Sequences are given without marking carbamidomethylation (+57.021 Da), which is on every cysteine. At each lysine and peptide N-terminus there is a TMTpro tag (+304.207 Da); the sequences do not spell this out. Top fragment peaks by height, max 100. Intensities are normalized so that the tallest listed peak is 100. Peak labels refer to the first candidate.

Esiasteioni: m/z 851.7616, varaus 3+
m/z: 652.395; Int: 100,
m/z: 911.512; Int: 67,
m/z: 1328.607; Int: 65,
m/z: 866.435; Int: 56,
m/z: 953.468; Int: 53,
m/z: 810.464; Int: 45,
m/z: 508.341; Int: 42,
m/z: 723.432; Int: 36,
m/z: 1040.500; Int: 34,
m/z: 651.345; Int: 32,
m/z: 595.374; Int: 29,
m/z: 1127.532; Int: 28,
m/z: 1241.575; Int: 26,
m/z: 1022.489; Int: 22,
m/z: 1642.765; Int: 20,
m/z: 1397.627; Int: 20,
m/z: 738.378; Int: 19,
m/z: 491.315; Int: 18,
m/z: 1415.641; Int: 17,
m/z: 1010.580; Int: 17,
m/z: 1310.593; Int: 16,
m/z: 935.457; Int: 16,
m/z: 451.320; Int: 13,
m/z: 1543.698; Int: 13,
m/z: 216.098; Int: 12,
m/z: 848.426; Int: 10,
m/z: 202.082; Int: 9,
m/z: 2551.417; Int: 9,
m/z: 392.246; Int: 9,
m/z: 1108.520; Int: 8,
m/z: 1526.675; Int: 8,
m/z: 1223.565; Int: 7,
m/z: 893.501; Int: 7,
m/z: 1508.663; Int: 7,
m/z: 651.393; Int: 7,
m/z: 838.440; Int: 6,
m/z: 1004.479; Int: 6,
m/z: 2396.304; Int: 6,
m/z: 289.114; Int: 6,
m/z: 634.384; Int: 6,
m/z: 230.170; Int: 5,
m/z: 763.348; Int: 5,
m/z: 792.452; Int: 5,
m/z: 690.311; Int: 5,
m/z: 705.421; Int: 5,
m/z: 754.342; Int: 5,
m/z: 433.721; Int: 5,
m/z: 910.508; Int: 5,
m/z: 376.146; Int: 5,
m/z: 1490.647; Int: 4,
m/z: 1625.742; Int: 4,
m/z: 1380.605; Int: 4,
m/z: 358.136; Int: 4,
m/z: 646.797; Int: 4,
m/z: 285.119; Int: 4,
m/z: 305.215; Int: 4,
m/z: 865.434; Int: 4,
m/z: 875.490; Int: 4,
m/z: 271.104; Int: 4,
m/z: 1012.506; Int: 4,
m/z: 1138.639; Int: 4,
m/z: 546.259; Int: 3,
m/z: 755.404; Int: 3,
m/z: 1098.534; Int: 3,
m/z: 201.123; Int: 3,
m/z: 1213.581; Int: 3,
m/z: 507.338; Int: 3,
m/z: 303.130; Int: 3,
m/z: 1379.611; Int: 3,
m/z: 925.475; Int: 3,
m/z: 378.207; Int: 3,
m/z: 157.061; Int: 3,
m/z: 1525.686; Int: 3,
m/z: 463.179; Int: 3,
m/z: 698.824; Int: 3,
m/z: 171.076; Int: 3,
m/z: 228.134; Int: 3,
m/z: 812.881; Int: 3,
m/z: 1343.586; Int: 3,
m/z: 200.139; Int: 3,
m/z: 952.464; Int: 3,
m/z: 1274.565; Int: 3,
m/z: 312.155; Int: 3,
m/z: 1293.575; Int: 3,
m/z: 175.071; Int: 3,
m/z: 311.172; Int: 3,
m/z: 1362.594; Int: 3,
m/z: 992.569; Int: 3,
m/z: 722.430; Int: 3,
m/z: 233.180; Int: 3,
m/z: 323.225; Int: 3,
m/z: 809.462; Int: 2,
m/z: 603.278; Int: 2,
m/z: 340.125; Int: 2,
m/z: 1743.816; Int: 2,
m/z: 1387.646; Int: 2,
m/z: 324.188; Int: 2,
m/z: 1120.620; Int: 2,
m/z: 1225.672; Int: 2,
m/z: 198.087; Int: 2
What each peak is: 451.320 -> y1+ +K, 508.341 -> y2+ +G, 595.374 -> y3+ +S, 652.395 -> y4+ +G, 723.432 -> y5+ +A, 810.464 -> y6+ +S, 911.512 -> y7+ +T, 1010.580 -> y8+ +V, 1138.639 -> y9+ +Q, 1225.672 -> y10+ +S, 392.246 -> b1+ +S, 491.315 -> b2+ +V, 651.345 -> b3+ +C, 738.378 -> b4+ +S, 866.435 -> b5+ +Q, 953.468 -> b6+ +S, 1040.500 -> b7+ +S, 1127.532 -> b8+ +S, 1241.575 -> b9+ +N, 1328.607 -> b10+ +S, 1415.641 -> b11+ +S, 1543.698 -> b12+ +Q, 1642.765 -> b13+ +V, 1743.816 -> b14+ +T, 634.384 -> y4-H2O+, 705.421 -> y5-H2O+, 792.452 -> y6-H2O+, 893.501 -> y7-H2O+, 992.569 -> y8-H2O+, 1120.620 -> y9-H2O+, 848.426 -> b5-H2O+, 935.457 -> b6-H2O+, 1022.489 -> b7-H2O+, 1223.565 -> b9-H2O+, 1310.593 -> b10-H2O+, 1397.627 -> b11-H2O+, 1525.686 -> b12-H2O+, 1526.675 -> b12-NH3+, 1625.742 -> b13-NH3+, 838.440 -> a5+, 925.475 -> a6+, 1012.506 -> a7+, 1213.581 -> a9+, 1387.646 -> a11+, 157.061 -> SS-H2O internal, 175.071 -> SS internal, 198.087 -> SQ-H2O internal, 200.139 -> QV-CO internal, 201.123 -> VT internal, 202.082 -> SN internal, 216.098 -> SQ internal, 228.134 -> QV internal, 271.104 -> SSN-H2O internal, 285.119 -> SQS-H2O internal, 289.114 -> SSN internal, 303.130 -> SQS internal, 376.146 -> SSSN internal, 305.215 -> whole tag
Interpretation: SVCSQSSSNSSQVTSAGSGK
Chance of being right: 99%
Molecular formula: C89[13C]14H175N27[15N]4O41S | Mass error: -0.2 ppm | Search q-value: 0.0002 | Protein match: CDKN2A-interacting protein (Cdkn2aip, Q5U2X0) | Protein positions: 203-222 | Organism: Rattus norvegicus | Observed mass: 2552.263 Da

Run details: Sample species: Rattus norvegicus. Digestion was done with trypsin. MS/MS acquired on Q Exactive HF.